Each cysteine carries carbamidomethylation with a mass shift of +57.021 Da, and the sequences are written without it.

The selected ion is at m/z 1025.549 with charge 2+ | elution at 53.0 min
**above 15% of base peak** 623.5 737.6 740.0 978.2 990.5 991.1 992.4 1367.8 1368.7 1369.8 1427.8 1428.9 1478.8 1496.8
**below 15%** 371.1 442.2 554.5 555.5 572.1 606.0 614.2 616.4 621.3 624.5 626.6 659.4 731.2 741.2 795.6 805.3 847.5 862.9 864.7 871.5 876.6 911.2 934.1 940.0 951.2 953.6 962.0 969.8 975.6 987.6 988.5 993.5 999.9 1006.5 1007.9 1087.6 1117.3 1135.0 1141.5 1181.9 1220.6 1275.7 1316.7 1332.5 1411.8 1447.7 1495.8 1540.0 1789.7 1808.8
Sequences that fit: {"AAVEAIQPGAYDKLPYTSR": "near certain"}
Modified residues: none; Theoretical neutral mass: 2049.0531 Da; Matched intensity: 31%; Neutral mass: 2049.083 Da; Order not fixed by the main ion series: A2-A5, P8-A10, Y11-D12, K13-L14, P15-R19
Peak identities: 442.2 b5, 572.1 y9^2, 623.5 y5, 624.5 y5 13C, 805.3 y14^2, 847.5 y7-17, 864.7 y7, 990.5 y18^2, 1367.8 y12, 1427.8 b14, 1428.9 b14 13C, 1478.8 y13-17, 1495.8 y13

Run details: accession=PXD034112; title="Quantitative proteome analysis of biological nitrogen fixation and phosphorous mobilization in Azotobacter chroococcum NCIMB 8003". Conditions of this sample: organism: Azotobacter chroococcum; strain: NCIMB 8003; material: cells. The protein sample was treated with trypsin for digestion. Instrument = Orbitrap Fusion; fragmentation = CID. MS2 resolution: low (0.5 m/z tolerance).